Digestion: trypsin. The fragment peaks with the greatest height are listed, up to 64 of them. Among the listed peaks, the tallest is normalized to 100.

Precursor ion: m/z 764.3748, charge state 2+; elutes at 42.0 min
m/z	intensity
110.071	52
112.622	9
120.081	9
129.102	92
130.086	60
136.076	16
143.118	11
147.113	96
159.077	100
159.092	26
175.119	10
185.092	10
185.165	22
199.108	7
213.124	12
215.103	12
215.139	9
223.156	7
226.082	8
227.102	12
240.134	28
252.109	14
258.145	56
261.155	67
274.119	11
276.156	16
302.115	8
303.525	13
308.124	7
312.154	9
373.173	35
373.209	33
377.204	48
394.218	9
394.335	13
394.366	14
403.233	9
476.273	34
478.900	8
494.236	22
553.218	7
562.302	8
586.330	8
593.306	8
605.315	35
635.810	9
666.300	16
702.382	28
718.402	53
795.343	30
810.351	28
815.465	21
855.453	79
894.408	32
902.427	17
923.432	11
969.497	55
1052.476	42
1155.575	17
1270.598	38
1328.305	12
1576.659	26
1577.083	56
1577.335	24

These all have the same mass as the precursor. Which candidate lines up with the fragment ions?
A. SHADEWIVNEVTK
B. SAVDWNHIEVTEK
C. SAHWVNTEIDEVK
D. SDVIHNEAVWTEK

B = SAVDWNHIEVTEK.

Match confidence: 0.99
Explained peaks: y1 (147.113) | y2 (276.156) | y3 (377.204) | y4 (476.273) | y5 (605.315) | y6 (718.402) | y7 (855.453) | y8 (969.497) | y9 (1155.575) | y10 (1270.598) | y10(2+) (635.810) | b2 (159.077) | b3 (258.145) | b4 (373.173) | b7 (810.351) | b8 (923.432) | b9 (1052.476) | y1-H2O (129.102) | y1-NH3 (130.086) | b3-H2O (240.134) | internal-VD (215.103) | internal-NH (252.109) | internal-DW-CO (274.119) | internal-DW (302.115) | internal-NHIE (494.236) | internal-DWNH (553.218) | immonium H (110.071) | immonium W (159.092)